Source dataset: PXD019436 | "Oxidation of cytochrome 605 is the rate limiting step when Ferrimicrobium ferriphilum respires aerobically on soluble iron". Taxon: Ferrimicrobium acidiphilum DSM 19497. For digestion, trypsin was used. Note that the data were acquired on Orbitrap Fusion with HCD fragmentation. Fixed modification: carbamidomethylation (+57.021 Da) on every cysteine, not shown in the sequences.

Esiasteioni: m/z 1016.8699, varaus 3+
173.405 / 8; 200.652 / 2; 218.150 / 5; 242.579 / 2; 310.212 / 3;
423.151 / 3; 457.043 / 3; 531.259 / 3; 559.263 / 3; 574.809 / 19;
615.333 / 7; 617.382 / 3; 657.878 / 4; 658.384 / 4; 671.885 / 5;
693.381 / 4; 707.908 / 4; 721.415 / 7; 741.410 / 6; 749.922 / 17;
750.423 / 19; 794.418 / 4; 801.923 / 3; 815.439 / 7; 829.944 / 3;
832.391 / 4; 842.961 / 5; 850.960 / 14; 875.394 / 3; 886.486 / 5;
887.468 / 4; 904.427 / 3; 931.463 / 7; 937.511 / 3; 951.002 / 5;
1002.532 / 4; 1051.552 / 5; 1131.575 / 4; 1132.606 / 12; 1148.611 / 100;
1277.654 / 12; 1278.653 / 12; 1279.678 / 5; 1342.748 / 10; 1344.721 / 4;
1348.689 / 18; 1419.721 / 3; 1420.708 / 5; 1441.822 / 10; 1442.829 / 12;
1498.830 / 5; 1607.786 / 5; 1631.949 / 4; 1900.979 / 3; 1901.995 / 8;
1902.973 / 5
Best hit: ITGLSGAHPLNAPIVGMAAEPGGTGYWLVAK (confidence 0.45); or LTGLSGAHPLNAPIVGMAAEPGGTGYWLVAK (confidence 0.45)
Leucine and isoleucine cannot be told apart here.
Peak assignments (first sequence): y2 at 218.150 | internal PIV at 310.212 | y11++ at 574.809 | b13++ at 615.333 | b14++ at 671.885 | b15++ at 721.415 | b16-NH3++ at 741.410 | b16++ at 749.922 | b16++ iso1 at 750.423 | b17++ at 815.439 | b18++ at 850.960 | b19++ at 886.486 | y8 at 937.511 | b20++ at 951.002 | y10 at 1051.552 | y11-NH3 at 1131.575 | b12 at 1132.606 | y11 at 1148.611 | y12 at 1277.654 | y12 iso1 at 1278.653 | b14 at 1342.748 | y13 at 1348.689 | y14 at 1419.721 | b15 at 1441.822 | b15 iso1 at 1442.829 | b16 at 1498.830 | y16 at 1607.786 | b20 at 1900.979 | b20 iso1 at 1901.995